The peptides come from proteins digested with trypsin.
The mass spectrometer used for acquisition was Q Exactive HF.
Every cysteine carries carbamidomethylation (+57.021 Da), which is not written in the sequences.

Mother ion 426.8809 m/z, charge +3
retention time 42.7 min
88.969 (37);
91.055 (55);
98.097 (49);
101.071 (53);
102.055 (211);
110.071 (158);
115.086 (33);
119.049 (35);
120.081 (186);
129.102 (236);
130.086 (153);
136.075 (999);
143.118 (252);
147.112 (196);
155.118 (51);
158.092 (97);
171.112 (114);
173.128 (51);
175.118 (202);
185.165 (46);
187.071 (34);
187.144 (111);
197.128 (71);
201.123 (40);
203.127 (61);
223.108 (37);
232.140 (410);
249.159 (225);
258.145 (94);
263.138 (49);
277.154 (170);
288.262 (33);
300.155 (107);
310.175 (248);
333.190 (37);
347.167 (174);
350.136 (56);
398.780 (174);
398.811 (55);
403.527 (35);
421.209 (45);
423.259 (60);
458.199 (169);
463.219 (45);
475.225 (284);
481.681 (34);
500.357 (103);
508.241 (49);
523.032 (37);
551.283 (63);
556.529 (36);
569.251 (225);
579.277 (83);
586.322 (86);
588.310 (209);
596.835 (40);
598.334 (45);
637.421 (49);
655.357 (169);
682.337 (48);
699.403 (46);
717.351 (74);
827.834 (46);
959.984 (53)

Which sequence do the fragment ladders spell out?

Precursor (3+) at m/z 426.8809: neutral mass 1277.621 Da.

y ions: C-terminus first, starting mass water plus a proton (19.018):
y1 175.118: +156.100 = R
y2 232.140: +57.022 = G
y3 347.167: +115.027 = D
y4 475.225: +128.058 = Q
y5 588.310: +113.085 = L/I
y6 717.351: +129.041 = E
Delta mass, final y ion to intact peptide (MH+): 561.28 = a gap (residues unknown)

The b series goes from the N-terminus, and its starting value is a proton (1.007):
b2 171.112: +170.105 = tentatively A + V, or G + L/I, order unknown
b3 300.155: +129.043 = E
b4 463.219: +163.064 = Y

Between the cleavages of b 463.219 and y 717.351, by the precursor mass: 99.07 = V

Reading, N- to C-terminus: {170.105}EYVELQDGR (unresolved stretches are given as masses). L stands for leucine or isoleucine, which have the same mass.

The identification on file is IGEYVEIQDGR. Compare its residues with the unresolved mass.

IG weighs 170.106, for the gap of 170.105.
Its calculated mass is 1277.625 Da, and the precursor gives 1277.621.

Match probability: 99%
Explained peaks: {"101.071": "imm(Q)", "102.055": "imm(E)", "136.075": "imm(Y)", "143.118": "a2", "158.092": "y1-17", "171.112": "b2", "175.118": "y1", "187.071": "internal GE", "232.140": "y2", "263.138": "internal YV", "300.155": "b3", "347.167": "y3", "350.136": "internal GEY", "421.209": "precursor-17(3+)", "458.199": "y4-17", "463.219": "b4", "475.225": "y4", "588.310": "y5", "717.351": "y6"}